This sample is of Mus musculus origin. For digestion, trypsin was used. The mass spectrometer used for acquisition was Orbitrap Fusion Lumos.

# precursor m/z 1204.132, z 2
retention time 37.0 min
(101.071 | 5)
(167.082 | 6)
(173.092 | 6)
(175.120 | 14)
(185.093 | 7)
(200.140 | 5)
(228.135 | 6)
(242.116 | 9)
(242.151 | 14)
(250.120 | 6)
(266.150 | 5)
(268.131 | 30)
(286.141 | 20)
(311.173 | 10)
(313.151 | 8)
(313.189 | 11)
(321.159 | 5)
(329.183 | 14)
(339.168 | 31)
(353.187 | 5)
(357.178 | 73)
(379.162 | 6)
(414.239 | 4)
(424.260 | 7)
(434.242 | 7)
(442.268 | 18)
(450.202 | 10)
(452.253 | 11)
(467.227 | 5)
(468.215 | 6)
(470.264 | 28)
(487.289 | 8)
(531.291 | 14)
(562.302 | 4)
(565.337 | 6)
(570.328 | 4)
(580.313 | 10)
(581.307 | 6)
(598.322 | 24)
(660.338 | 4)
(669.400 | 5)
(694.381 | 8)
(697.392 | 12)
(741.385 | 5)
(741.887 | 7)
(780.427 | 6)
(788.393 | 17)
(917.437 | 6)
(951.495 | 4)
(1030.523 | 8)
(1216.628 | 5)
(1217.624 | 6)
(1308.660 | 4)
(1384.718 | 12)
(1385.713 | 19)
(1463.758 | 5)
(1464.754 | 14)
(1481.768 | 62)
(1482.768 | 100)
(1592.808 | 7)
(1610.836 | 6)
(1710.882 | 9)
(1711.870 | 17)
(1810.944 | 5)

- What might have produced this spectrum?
  PSTAIQVTQPPASVLEQEQVER
Estimated confidence: 99%

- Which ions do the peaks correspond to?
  [(101.071, "imm. Q"), (167.082, "b(2)-H2O"), (173.092, "internal-TA"), (175.120, "y(1)"), (185.093, "b(2)"), (200.140, "internal-QV-CO"), (228.135, "internal-QV"), (242.151, "internal-IQ"), (266.150, "internal-PPA"), (268.131, "b(3)-H2O"), (286.141, "b(3)"), (313.189, "internal-AIQ"), (329.183, "a(4)"), (339.168, "b(4)-H2O"), (353.187, "internal-PPAS"), (357.178, "b(4)"), (414.239, "internal-TAIQ"), (442.268, "a(5)"), (452.253, "b(5)-H2O"), (470.264, "b(5)"), (531.291, "y(4)"), (565.337, "internal-PPASVL"), (570.328, "a(6)"), (580.313, "b(6)-H2O"), (598.322, "b(6)"), (660.338, "y(5)"), (669.400, "a(7)"), (697.392, "b(7)"), (741.385, "y(13)++"), (741.887, "y(13)++ isotope"), (780.427, "b(8)-H2O"), (788.393, "y(6)"), (917.437, "y(7)"), (1030.523, "y(8)"), (1216.628, "y(10)"), (1217.624, "y(10) isotope"), (1384.718, "y(12)"), (1385.713, "y(12) isotope"), (1463.758, "y(13)-H2O"), (1464.754, "y(13)-NH3"), (1481.768, "y(13)"), (1482.768, "y(13) isotope"), (1592.808, "y(14)-NH3"), (1710.882, "y(15)")]

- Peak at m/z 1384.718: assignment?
  For m/z 1384.718, the assignment is y(12): the last 12 residues (PASVLEQEQVER), charge 1+.

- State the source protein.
  Microtubule-associated protein 1A (Map1a, Q9QYR6), residues 569 to 590.